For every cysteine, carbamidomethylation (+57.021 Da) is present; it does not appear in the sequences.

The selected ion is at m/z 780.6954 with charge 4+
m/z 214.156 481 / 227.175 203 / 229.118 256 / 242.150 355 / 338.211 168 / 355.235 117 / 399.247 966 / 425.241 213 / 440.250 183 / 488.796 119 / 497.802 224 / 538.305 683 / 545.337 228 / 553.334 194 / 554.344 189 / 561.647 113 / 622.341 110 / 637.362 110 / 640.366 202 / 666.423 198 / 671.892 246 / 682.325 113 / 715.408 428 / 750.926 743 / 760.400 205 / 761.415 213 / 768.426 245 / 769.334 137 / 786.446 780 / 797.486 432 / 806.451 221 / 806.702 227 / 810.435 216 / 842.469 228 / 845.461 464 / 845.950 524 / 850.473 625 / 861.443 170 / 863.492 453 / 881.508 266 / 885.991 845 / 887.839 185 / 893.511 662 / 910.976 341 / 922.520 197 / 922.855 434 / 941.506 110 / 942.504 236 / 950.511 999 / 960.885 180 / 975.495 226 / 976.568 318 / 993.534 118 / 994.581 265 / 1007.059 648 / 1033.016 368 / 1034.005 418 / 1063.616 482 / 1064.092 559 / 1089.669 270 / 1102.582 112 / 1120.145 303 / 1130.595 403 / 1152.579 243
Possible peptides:
1. QLLSPGTALILLEAQAASGFLLDPVRNRR, high, 99%
Chemical formula: C139H235N41O40 | Precursor error: -2.9 ppm | Bond coverage: 14 of 28 | From protein: Plectin (PLEC, Q15149) | Protein's organism: Homo sapiens | Measured neutral mass: 3118.752 Da | Order taken from the database: Q1-L2, P5-A8, G19-D23, P24-R29
Marked peaks: 214.156 a2, 227.175 int. LL, 229.118 int. LD, 242.150 b2, 338.211 b3-NH3, 355.235 b3, 399.247 y6++, 425.241 b4-NH3, 440.250 int. PGTAL, 553.334 int. PGTALI, 671.892 y11++, 715.408 y12++, 750.926 y13++, 768.426 b8, 786.446 y14++, 797.486 y6, 850.473 y15++, 863.492 b9-H2O, 881.508 b9, 885.991 y16++, 893.511 y25+++, 922.520 y26+++, 922.855 y26+++ isotope, 941.506 y17-H2O++, 950.511 y17++, 1007.059 y18++, 1089.669 b11-H2O, 1120.145 y20++

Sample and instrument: The biological material was derived from Homo sapiens. Proteolytic enzyme: trypsin. Fragmentation technique: HCD.